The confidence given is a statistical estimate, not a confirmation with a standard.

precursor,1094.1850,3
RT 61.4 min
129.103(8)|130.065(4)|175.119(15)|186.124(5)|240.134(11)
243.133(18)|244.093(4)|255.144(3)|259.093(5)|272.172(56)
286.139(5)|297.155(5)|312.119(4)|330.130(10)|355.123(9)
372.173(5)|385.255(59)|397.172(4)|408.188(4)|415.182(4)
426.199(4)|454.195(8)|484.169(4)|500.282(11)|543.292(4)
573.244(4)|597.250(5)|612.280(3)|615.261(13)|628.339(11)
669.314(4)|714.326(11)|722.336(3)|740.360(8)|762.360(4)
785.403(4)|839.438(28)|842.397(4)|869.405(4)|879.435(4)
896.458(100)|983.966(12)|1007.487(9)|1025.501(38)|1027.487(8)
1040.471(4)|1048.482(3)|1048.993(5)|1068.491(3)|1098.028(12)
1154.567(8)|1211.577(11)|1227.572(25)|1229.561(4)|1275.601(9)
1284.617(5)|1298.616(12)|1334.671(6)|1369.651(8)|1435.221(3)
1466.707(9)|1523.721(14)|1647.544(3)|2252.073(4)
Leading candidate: GDLEEAVQMLVEGKEEGPAAW[+15.9949]EGPNQDLPR - very strong, 99%
Modified residues: oxidation on W21; Calculated monoisotopic mass: 3279.5354 Da; Matched intensity: 84%; Bonds covered: 22 of 29; Organism: Homo sapiens; Precursor neutral mass: 3279.533 Da
Assignments: 175.119 = y1 | 186.124 = int GK | 240.134 = int PAA | 243.133 = int LE | 244.093 = int QD | 255.144 = y2-NH3 | 259.093 = int EE | 272.172 = y2 | 286.139 = b3 | 297.155 = int GPAA | 312.119 = int EEA-H2O | 330.130 = int EEA | 385.255 = y3 | 397.172 = b4-H2O | 415.182 = b4 | 500.282 = y4 | 597.250 = b6-H2O | 615.261 = b6 | 628.339 = y5 | 714.326 = b7 | 762.360 = y14 2+ | 839.438 = y7 | 842.397 = b8 | 879.435 = y8-NH3 | 896.458 = y8 | 983.966 = y18 2+ | 1007.487 = y9-H2O | 1025.501 = y9 | 1027.487 = b20 2+ | 1048.482 = y19 2+ | 1048.993 = y19 2+ 13C | 1068.491 = b10-H2O | 1098.028 = y20 2+ | 1154.567 = y21 2+ | 1211.577 = y22-NH3 2+ | 1227.572 = y10 | 1275.601 = y23-NH3 2+ | 1298.616 = y11 | 1369.651 = y12 | 1466.707 = y13 | 1523.721 = y14

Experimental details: The sample was taken from Homo sapiens. Digestion of the proteins employed trypsin. The technique used to fragment the peptides was HCD.